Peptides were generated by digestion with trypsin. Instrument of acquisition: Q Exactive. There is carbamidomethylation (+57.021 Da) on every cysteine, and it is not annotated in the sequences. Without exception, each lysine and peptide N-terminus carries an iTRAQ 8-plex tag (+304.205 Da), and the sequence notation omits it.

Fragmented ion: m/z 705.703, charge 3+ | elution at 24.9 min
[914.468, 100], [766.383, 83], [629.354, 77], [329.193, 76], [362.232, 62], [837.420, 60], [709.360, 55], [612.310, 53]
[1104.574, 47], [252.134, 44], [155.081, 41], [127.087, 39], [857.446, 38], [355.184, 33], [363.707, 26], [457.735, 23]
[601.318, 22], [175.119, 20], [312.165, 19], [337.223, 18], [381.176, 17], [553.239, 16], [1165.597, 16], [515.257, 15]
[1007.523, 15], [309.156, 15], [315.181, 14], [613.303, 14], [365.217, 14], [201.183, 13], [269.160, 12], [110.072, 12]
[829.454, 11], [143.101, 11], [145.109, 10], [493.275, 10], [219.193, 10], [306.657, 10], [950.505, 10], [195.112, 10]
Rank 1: GPP[Oxidation]GPMGPPGLAGPPGEPGR [0.90]; else GP[Oxidation]PGPMGPPGLAGPPGEPGR [0.05]
Too few site-determining ions to place the modification firmly.
Elemental formula: C86[13C]7H147N26[15N]O27S
Peak labels for the leading candidate:
127.087  GP-CO internal
155.081  GP internal
175.119  y1
195.112  PP internal
252.134  GPP internal
306.657  y6^2
309.156  GPPG internal
312.165  y3-NH3
329.193  y3
355.184  y7^2
362.232  b1
365.217  PPGL internal
381.176  PPGE internal
493.275  PPGLAG internal
515.257  y5
553.239  PP[Oxidation]GPMG internal
601.318  y13^2
612.310  y6
629.354  b4
709.360  y7
766.383  y8
829.454  a6
837.420  y9
857.446  b6
914.468  b7
950.505  y10
1007.523  y11
1104.574  y12
1165.597  b10